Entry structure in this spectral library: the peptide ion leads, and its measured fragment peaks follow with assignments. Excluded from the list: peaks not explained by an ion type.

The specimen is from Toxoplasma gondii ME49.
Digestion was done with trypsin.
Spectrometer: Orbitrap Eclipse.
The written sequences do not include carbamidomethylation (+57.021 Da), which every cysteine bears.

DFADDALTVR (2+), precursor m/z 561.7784
86.096[73] [Imm-L/I]
120.080[185] [Imm-F]
175.119[95] [y1]
201.122[33] [internal TV]
235.108[999] [a2]
263.102[309] [b2]
302.097[38] [internal ADD]
375.234[130] [y3]
488.320[92] [y4]
552.778[90] [precursor-18^2+]
559.358[230] [y5]
674.387[268] [y6]
789.413[525] [y7]
860.450[860] [y8]
Confidence: 90%

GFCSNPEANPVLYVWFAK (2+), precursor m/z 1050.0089
120.080[163] [Imm-F]
129.102[212] [y1-18]
133.043[523] [Imm-C(cam)]
136.075[182] [Imm-Y]
177.102[294] [a2]
205.098[178] [b2]
218.149[227] [y2]
298.139[213] [internal PEA]
362.114[251] [internal CSN]
365.129[334] [b3]
365.219[322] [y3]
412.182[528] [internal NPEA]
473.279[147] [internal PVLY]
551.299[794] [y4]
608.307[181] [internal PEANPV]
650.364[395] [y5]
758.426[232] [internal PVLYVW]
813.431[396] [y6]
926.512[208] [y7]
1122.636[742] [y9]
1123.642[999] [y9 isotope]
1533.818[520] [y13]
Confidence: 99%

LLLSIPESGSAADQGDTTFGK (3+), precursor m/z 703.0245
120.081[999] [Imm-F]
129.102[181] [y1-18]
199.179[172] [a2]
204.135[164] [y2]
227.176[343] [b2]
409.283[273] [b4-18]
522.370[174] [b5-18]
553.302[173] [y5]
725.349[341] [y7]
775.342[150] [y16-18^2+]
784.353[296] [y16^2+]
836.372[165] [y8-17]
853.416[247] [y8]
968.442[277] [y9]
1039.467[240] [y10]
1110.511[170] [y11]
1341.589[233] [y14]
Confidence: 99%